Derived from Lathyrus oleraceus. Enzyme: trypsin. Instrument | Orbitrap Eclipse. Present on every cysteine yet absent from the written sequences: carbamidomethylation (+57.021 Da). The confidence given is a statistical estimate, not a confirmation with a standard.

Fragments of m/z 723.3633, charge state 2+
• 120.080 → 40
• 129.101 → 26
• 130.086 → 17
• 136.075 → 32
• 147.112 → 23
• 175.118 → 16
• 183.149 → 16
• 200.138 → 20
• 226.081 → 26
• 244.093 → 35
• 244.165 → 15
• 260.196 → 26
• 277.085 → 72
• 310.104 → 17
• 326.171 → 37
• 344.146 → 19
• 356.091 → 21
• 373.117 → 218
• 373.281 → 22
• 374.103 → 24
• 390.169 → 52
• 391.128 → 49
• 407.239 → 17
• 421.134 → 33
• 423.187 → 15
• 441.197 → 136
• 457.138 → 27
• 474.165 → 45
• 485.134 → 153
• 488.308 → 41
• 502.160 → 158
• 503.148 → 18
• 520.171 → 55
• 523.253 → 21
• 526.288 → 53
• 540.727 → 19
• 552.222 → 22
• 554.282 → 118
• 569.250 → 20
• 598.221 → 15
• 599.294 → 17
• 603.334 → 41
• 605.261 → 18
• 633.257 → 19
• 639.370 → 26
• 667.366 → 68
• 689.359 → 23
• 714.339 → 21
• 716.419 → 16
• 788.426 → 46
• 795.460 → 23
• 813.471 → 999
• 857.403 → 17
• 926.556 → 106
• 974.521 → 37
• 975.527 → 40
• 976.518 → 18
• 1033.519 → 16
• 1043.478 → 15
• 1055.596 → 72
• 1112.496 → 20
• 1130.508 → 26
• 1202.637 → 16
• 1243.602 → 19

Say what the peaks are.
y(1) 147.112, y(2) 260.196, y(3) 373.281, y(4) 488.308, y(5) 603.334, y(6) 716.419, y(7) 813.471, y(7)++ 407.239, y(8) 926.556, y(9) 1055.596, y(10) 1202.637, b(2) 244.093, b(3) 391.128, b(4) 520.171, b(5) 633.257, y(1)-H2O 129.101, y(1)-NH3 130.086, y(7)-H2O 795.460, b(2)-H2O 226.081, b(3)-H2O 373.117, b(3)-NH3 374.103, b(4)-H2O 502.160, b(4)-NH3 503.148, a(5) 605.261, int M(ox)E 277.085, int PID 326.171, int IDD 344.146, int M(ox)EI 390.169, int PIDD 441.197, int PIDDI 554.282, int PIDDIL 667.366

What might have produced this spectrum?
ENM(ox)EIPIDDILK, 99%

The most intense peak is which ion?
Peak at m/z 813.471, assigned y(7): the last 7 residues (PIDDILK), charge 1+.

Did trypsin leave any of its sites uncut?
Missed sites: 0.